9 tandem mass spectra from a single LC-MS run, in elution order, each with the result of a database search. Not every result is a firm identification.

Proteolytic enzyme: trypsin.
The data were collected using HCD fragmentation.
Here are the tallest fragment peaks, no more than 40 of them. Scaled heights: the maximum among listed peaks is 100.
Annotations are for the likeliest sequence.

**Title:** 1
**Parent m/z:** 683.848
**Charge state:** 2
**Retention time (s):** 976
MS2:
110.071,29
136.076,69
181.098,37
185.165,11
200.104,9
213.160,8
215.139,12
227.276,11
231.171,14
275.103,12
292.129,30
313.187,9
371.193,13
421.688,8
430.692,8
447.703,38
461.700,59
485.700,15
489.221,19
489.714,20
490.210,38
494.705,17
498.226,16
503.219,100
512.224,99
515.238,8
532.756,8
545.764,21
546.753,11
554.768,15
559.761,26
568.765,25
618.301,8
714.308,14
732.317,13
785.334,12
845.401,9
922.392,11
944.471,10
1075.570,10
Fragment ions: 231.171: y2; 1075.570: y11; 292.129: b2; 785.334: b8; 922.392: b9; 461.700: b9++; 512.224: b10++; 568.765: b11++; 618.301: b12++; 213.160: y2-H2O; 275.103: b2-NH3; 503.219: b10-H2O++; 559.761: b11-H2O++; 215.139: internal TL; 110.071: imm. H; 136.076: imm. Y
Ranked matches: {"YQGGHNAGHTLVI": "almost certain, 99%"}

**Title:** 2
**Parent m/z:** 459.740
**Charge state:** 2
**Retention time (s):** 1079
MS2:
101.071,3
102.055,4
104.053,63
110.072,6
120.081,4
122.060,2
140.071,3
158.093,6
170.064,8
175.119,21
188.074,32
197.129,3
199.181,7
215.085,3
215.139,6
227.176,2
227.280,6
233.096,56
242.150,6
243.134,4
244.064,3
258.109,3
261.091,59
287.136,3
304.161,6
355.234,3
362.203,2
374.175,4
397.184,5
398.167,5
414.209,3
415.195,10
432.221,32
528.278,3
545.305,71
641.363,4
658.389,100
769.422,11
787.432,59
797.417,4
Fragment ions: 175.119: y1; 304.161: y2; 432.221: y3; 545.305: y4; 658.389: y5; 787.432: y6; 261.091: b2; 374.175: b3; 158.093: y1-NH3; 287.136: y2-NH3; 414.209: y3-H2O; 415.195: y3-NH3; 528.278: y4-NH3; 641.363: y5-NH3; 769.422: y6-H2O; 233.096: a2; 199.181: internal II-CO; 215.139: internal EI-CO; 227.176: internal II; 242.150: internal IQ; 243.134: internal EI; 258.109: internal QE; 355.234: internal IIQ; 101.071: imm. Q; 102.055: imm. E; 104.053: imm. M
Ranked matches: {"MEIIQER": "almost certain, 99%"}

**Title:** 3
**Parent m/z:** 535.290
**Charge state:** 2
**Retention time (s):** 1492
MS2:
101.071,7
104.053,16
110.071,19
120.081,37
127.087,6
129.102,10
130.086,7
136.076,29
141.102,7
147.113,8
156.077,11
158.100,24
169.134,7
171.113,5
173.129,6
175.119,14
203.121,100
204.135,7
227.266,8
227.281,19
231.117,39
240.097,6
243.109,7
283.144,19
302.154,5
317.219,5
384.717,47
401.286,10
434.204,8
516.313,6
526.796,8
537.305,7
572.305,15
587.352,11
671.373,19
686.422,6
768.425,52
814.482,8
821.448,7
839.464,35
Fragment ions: 147.113: y1; 204.135: y2; 317.219: y3; 572.305: y6; 671.373: y7; 768.425: y8; 384.717: y8++; 839.464: y9; 231.117: b2; 302.154: b3; 129.102: y1-H2O; 130.086: y1-NH3; 821.448: y9-H2O; 203.121: a2; 171.113: internal VA; 104.053: imm. M
Ranked matches: {"MVAPVDGT(-18.01)IGK": "about even, 45%", "MVAPVD(-18.01)GTIGK": "about even, 40%"}
The fragments leave the site open.

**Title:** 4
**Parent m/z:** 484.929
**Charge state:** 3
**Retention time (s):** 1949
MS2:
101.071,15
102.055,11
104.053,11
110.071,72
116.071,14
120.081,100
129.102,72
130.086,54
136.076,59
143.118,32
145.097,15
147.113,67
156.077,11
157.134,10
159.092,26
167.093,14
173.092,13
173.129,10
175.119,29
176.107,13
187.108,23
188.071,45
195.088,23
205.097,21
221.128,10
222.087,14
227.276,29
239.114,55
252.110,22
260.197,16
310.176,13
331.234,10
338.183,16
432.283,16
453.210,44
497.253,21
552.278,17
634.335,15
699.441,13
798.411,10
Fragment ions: 147.113: y1; 260.197: y2; 331.234: y3; 432.283: y4; 699.441: y7; 239.114: b2; 338.183: b3; 453.210: b4; 552.278: b5; 129.102: y1-H2O; 130.086: y1-NH3; 110.071: imm. H
Ranked matches: {"THVDVSDAT(-18.01)LTALK": "more likely than not, 70%", "THVDVSD(-18.01)ATLTALK": "less likely, 10%", "THVDVS(-18.01)DATLTALK": "less likely, 5%", "another sequence or form": "less likely, 15%"}
The fragments leave the site open.

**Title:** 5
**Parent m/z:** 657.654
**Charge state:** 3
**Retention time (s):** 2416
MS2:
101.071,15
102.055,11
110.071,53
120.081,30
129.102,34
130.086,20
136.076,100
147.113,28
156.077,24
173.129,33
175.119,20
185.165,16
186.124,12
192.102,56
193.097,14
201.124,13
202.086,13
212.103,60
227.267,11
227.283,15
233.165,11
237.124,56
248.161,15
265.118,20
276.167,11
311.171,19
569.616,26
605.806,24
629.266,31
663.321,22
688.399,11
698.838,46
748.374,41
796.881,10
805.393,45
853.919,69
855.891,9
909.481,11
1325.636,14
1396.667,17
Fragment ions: 147.113: y1; 248.161: y2; 688.399: y6; 605.806: y11++; 1325.636: y12; 663.321: y12++; 1396.667: y13; 698.838: y13++; 748.374: y14++; 805.393: y15++; 853.919: y16++; 569.616: y16+++; 265.118: b2; 129.102: y1-H2O; 130.086: y1-NH3; 796.881: y15-NH3++; 237.124: a2; 212.103: internal PN; 311.171: internal PNV; 101.071: imm. Q; 136.076: imm. Y
Ranked matches: {"YTPNVADATEAQIQQATK + a sodium ion in place of a proton (+21.982 Da) (site open)": "highly likely, 90%"}

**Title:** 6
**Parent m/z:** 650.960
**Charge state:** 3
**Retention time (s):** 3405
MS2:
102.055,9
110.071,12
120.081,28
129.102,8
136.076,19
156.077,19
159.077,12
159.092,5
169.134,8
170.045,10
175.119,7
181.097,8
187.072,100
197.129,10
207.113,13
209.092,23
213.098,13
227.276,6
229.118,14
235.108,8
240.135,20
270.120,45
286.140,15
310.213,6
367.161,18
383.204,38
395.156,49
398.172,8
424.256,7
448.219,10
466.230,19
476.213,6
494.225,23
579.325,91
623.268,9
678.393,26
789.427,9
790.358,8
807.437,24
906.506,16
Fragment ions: 175.119: y1; 790.358: y7; 235.108: b2; 398.172: b3; 207.113: a2; 120.081: imm. F; 136.076: imm. Y; 159.092: imm. W
Ranked matches: {"SFYVVDTSDFGNSGNWR": "about even, 55%", "another sequence or form": "about even, 45%"}

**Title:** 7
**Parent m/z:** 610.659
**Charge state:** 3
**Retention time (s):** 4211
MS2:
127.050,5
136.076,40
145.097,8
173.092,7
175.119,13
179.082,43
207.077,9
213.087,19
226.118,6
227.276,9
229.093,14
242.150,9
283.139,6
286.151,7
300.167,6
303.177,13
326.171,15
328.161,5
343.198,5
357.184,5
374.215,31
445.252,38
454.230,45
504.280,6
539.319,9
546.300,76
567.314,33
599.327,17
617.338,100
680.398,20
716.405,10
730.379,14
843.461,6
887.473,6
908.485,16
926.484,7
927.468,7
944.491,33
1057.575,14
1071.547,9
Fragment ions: 175.119: y1; 303.177: y3; 374.215: y4; 445.252: y5; 546.300: y6; 617.338: y7; 716.405: y8; 887.473: y10; 944.491: y11; 1057.575: y12; 207.077: b1; 286.151: y3-NH3; 357.184: y4-NH3; 599.327: y7-H2O; 300.167: y7-H2O++; 926.484: y11-H2O; 927.468: y11-NH3; 179.082: a1; 145.097: internal AT-CO; 173.092: internal AT; 213.087: internal PD; 229.093: internal GGN; 242.150: internal LQ; 326.171: internal PDL; 328.161: internal GGNV; 343.198: internal VATA; 454.230: internal PDLQ; 567.314: internal PDLQI; 680.398: internal PDLQII; 136.076: imm. Y
Ranked matches: {"(+43.01)-YPDLQIIGGNVATAAGAR": "highly likely, 85%", "another sequence or form": "less likely, 15%"}

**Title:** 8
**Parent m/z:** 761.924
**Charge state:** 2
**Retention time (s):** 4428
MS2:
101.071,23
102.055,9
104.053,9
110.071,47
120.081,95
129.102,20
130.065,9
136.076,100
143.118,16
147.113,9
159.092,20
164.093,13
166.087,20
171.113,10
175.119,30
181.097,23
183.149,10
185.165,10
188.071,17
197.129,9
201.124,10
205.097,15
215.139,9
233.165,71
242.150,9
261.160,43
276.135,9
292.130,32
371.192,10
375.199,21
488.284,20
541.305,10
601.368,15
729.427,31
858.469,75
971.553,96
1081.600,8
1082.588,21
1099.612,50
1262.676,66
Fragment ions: 175.119: y1; 375.199: y3; 488.284: y4; 601.368: y5; 729.427: y6; 858.469: y7; 971.553: y8; 1099.612: y9; 1262.676: y10; 261.160: b2; 1081.600: y9-H2O; 1082.588: y9-NH3; 541.305: y9-H2O++; 233.165: a2; 242.150: internal QL; 292.130: internal YQ; 371.192: internal QLE; 101.071: imm. Q; 102.055: imm. E; 120.081: imm. F; 136.076: imm. Y
Ranked matches: {"FLYQLEQLLAER": "highly likely, 90%"}

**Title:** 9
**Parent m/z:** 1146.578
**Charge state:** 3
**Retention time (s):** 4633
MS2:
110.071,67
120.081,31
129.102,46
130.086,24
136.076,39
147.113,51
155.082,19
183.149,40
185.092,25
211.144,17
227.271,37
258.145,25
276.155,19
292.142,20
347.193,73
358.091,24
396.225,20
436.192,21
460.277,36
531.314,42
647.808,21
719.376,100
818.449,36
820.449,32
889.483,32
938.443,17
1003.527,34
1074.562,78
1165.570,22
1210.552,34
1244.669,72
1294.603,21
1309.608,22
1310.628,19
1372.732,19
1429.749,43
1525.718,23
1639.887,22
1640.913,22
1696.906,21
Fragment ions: nothing assigned
Ranked matches: no confident match